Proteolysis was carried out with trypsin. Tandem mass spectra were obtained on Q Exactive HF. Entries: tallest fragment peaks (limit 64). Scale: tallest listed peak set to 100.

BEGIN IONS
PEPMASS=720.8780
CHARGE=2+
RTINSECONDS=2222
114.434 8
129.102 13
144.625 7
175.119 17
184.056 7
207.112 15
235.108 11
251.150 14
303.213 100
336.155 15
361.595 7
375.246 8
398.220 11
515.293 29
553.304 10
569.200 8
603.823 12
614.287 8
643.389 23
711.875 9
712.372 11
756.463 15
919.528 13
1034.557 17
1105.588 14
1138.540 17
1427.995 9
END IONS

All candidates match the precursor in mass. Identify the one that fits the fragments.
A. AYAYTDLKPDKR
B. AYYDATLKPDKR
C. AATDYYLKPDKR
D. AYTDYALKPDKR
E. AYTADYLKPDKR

Option E: AYTADYLKPDKR.

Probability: 0.99
Peaks accounted for: 175.119 y1 | 207.112 a2 | 235.108 b2 | 303.213 y2 | 336.155 b3 | 515.293 y4 | 553.304 y9^2 | 603.823 y10^2 | 643.389 y5 | 711.875 prec-H2O^2 | 712.372 prec-NH3^2 | 756.463 y6 | 919.528 y7 | 1034.557 y8 | 1105.588 y9 | 1138.540 b10